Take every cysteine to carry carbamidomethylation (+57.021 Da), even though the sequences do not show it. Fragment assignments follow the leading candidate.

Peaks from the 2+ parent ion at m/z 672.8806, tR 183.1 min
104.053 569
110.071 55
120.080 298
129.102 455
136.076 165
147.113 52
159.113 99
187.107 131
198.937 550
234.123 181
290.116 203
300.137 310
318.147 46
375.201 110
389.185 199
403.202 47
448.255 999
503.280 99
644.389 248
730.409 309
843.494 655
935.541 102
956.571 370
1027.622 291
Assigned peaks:
m/z 147.113: y1 +K
m/z 503.280: y4 +NLE
m/z 730.409: y6 +NL
m/z 843.494: y7 +L
m/z 956.571: y8 +I
m/z 1027.622: y9 +A
m/z 187.107: b2 +VS
m/z 318.147: b3 +M
m/z 389.185: b4 +A
m/z 129.102: y1-H2O
m/z 300.137: b3-H2O
m/z 159.113: a2
m/z 290.116: internal-SMA
m/z 403.202: internal-SMAI
m/z 104.053: Imm-M
Peptide call: VSMAILNLNLEK
Probability: 0.99
Alternative assignments: n/a
Modified residues: none
Formula: C59H105N15O18S
Cleavages seen: 7 of 11
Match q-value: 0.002
Observed mass: 1343.747 Da
Order taken from the database: V1-S2, N7-L8, N9-E11

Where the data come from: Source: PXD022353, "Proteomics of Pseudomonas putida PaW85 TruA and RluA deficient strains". In terms of species, the sample is from Pseudomonas putida KT2440. Recorded for this sample: strain: PaW85 (KT2440 isogenic); material: whole cells; genotype: wild type; medium: M9 glucose + casamino acids; time: mid-log phase. Digestion protease: trypsin. The instrument used was LTQ Orbitrap XL.